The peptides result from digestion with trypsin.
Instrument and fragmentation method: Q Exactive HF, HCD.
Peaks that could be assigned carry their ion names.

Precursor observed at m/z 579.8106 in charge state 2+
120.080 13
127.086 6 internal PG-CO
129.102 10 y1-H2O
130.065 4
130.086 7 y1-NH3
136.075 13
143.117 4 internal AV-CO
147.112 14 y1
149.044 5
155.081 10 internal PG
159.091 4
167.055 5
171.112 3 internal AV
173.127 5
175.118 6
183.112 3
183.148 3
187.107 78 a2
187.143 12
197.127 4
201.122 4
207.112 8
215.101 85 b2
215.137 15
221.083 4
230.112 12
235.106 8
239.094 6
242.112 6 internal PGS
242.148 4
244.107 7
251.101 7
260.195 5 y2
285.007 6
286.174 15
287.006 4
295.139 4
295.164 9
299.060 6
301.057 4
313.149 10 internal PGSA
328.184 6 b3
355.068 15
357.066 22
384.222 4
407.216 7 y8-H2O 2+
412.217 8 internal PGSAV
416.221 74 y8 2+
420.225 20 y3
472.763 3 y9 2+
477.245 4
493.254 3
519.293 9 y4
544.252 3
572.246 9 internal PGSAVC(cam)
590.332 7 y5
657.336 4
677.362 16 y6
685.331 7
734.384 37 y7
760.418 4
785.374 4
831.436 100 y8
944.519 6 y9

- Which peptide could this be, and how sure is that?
    DVLPGSAVC(cam)LK (prob. 0.99)

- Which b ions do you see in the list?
  b2 and b3.

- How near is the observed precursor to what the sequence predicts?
  Calculated m/z: 579.8130; error: -4.1 ppm.

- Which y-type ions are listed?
  y1, y2, y3, y4, y5, y6, y7, y8 and y9.